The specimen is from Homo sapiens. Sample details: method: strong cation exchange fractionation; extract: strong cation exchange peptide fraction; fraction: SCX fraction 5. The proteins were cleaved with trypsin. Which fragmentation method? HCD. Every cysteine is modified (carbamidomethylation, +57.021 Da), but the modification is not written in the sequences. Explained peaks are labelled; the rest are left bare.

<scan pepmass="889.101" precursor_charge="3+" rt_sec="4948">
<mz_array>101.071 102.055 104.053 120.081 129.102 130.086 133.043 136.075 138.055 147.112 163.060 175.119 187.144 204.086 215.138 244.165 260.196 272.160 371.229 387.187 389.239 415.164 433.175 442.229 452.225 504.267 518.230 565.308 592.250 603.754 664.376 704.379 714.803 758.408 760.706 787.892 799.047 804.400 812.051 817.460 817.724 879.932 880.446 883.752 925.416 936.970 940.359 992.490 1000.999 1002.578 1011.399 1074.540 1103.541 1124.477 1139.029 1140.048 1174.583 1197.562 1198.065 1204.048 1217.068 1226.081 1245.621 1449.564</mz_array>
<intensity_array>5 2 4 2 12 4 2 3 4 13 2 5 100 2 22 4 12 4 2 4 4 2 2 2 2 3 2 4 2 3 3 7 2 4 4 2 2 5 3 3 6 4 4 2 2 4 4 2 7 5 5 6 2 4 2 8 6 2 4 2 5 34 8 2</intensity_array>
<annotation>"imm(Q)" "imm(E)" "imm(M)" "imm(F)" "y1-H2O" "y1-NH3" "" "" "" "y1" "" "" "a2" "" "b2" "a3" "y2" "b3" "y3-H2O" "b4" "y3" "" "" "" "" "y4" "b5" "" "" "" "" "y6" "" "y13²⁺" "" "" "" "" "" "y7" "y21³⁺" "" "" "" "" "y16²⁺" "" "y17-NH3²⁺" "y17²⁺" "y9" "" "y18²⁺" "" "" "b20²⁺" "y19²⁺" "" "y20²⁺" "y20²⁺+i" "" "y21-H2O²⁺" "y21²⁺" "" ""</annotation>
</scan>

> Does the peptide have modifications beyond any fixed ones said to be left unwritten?
None to report.

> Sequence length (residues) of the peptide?
The peptide is 23 residues long.

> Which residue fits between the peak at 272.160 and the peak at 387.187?
Observed 115.027, residue mass 115.027, matched to aspartate (D).

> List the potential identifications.
TIGDMFQNQDRNQDGKITVDELK
ID confidence: confident
Lower-ranked matches: none